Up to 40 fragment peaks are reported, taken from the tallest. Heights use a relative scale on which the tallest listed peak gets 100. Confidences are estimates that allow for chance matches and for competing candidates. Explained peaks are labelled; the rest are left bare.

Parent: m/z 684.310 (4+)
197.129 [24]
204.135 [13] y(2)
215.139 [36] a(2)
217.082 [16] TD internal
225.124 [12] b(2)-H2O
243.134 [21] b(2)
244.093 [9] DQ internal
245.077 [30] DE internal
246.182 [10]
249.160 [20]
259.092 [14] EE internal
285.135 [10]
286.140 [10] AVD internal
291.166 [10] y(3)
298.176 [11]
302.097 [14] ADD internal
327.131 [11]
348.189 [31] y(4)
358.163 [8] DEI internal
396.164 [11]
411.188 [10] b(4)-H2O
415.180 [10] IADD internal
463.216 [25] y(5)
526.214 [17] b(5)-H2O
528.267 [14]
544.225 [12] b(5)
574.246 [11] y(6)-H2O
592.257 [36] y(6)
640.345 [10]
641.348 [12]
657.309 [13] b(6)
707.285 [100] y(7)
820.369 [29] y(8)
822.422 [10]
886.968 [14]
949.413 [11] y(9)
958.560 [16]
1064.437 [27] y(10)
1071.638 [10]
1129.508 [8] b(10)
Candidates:
* EIADDLTDQQLEEAVDEIDEDGSGK, 99%
Modifications: none
Elemental formula: C111H176N28O52
Calculated mass: 2733.1988 Da
Explained intensity: 74%
Bonds covered: 13 of 24
Neutral mass: 2733.211 Da

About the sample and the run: Cleaved with trypsin. These are HCD spectra.